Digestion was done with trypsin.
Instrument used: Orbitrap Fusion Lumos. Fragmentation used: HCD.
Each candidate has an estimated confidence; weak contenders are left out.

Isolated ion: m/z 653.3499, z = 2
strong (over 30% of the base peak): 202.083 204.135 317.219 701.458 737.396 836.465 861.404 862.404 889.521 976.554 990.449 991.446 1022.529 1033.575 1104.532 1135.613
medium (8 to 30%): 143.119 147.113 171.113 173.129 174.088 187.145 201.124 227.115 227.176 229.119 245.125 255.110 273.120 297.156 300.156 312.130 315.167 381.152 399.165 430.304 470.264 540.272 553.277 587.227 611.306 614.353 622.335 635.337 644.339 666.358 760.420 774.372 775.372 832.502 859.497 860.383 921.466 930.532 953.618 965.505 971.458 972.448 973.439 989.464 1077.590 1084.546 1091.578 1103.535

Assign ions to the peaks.
147.113 -> y1 | 202.083 -> GSG internal | 204.135 -> y2 | 245.125 -> a4 | 255.110 -> b4-H2O | 273.120 -> b4 | 312.130 -> b5-H2O | 317.219 -> y3 | 399.165 -> b6-H2O | 430.304 -> y4 | 587.227 -> b8-H2O | 644.339 -> precursor-H2O++ | 701.458 -> y7 | 832.502 -> y8 | 889.521 -> y9 | 971.458 -> b12-H2O | 976.554 -> y10 | 1033.575 -> y11 | 1084.546 -> b13-H2O

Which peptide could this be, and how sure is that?
GGGTGSGMGTLLLGK
ID confidence: 99%
Alternatives: none

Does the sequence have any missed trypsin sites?
None.

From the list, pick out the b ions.
b4.